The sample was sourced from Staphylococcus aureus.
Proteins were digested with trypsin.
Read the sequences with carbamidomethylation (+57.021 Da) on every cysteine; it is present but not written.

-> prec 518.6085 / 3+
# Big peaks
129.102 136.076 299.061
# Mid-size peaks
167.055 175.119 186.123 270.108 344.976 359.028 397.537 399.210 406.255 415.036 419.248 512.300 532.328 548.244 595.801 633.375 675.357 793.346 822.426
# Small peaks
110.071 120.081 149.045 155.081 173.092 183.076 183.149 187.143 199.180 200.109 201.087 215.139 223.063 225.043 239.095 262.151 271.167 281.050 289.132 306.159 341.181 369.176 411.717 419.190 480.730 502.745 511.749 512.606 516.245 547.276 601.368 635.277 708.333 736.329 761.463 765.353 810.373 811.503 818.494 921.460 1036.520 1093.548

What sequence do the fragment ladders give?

Precursor m/z = 518.6085, charge = 3+, neutral mass = 1552.804 Da.

y ladder (C-terminus first), start = water + proton (19.018):
y1 175.119: +156.101 = R
y2 306.159: +131.040 = M
y3 419.248: +113.089 = L/I
y4 532.328: +113.080 = L/I
y5 633.375: +101.047 = T
y6 761.463: +128.088 = K
y7 818.494: +57.031 = G
From the last y ion up to MH+: 735.32 = an unresolved gap

b series read N-terminus first; origin at a proton (1.007):
b(n) 548.244: +547.237 = an unresolved gap
b(n) 635.277: +87.033 = S
b(n) 736.329: +101.052 = T
b(n) 793.346: +57.017 = G

So far the sequence reads <gap 547.237>STGKTLLMR, with masses in place of the unread parts. Mass does not tell L from I, so L stands for either.

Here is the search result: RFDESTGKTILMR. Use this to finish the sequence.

RFDE weighs 547.239, for the gap of 547.237.
Total: 1552.803 Da calculated, 1552.804 Da from the precursor.

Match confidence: confident
Assignments:
mz,ion
120.08,F immonium
175.12,y1
289.13,y2-NH3
306.16,y2
419.25,y3
502.75,b9-H2O 2+
511.75,b9 2+
512.61,prec-H2O 3+
532.33,y4
548.24,b4
633.38,y5
635.28,b5
708.33,a6
736.33,b6
761.46,y6
765.35,a7
793.35,b7
818.49,y7